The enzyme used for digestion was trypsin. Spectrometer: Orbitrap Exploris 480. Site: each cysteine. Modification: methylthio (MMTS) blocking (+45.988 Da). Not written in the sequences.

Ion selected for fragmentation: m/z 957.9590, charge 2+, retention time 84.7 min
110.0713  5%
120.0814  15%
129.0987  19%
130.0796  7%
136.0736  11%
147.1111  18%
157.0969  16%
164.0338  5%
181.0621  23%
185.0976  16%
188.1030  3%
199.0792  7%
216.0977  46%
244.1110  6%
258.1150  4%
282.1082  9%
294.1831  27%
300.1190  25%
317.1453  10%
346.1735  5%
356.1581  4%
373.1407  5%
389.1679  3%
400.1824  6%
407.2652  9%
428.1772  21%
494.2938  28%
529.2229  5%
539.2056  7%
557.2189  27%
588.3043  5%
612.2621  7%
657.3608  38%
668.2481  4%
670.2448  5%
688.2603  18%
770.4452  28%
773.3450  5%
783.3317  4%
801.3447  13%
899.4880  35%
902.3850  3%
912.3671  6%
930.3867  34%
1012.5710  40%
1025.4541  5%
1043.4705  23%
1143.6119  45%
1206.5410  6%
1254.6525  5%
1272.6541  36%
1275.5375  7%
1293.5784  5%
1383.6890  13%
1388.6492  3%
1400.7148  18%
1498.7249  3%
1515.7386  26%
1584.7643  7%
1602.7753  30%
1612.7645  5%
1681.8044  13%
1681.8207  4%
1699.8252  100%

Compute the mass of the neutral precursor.
The expression (m/z − 1.00728) × 2 evaluates to 1913.903 Da.

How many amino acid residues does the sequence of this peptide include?
It contains 16 residues.

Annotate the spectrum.
147.1111 = y1 +K, 294.1831 = y2 +F, 407.2652 = y3 +L, 494.2938 = y4 +S, 657.3608 = y5 +Y, 770.4452 = y6 +I, 899.4880 = y7 +E, 1012.5710 = y8 +L, 1143.6119 = y9 +M, 1272.6541 = y10 +E, 1400.7148 = y11 +Q, 1515.7386 = y12 +D, 1602.7753 = y13 +S, 1699.8252 = y14 +P, 216.0977 = b2 +SQ, 400.1824 = b4 +PS, 1254.6525 = y10-H2O, 1383.6890 = y11-NH3, 1498.7249 = y12-NH3, 1584.7643 = y13-H2O, 1681.8207 = y14-H2O, 188.1030 = a2, 282.1082 = PSD-H2O internal, 300.1190 = PSD internal, 428.1772 = QPSD internal, 557.2189 = PSDQE internal, 688.2603 = PSDQEM internal, 120.0814 = imm. F, 136.0736 = imm. Y

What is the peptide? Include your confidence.
1. SQPSDQEMLEIYSLFK - firm, 99%

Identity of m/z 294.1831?
Identity of m/z 294.1831: y2 - the last 2 residues (FK), charge 1+.

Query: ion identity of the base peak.
The signal at m/z 1699.8252 is annotated y14: the last 14 residues (PSDQEMLEIYSLFK), charge 1+.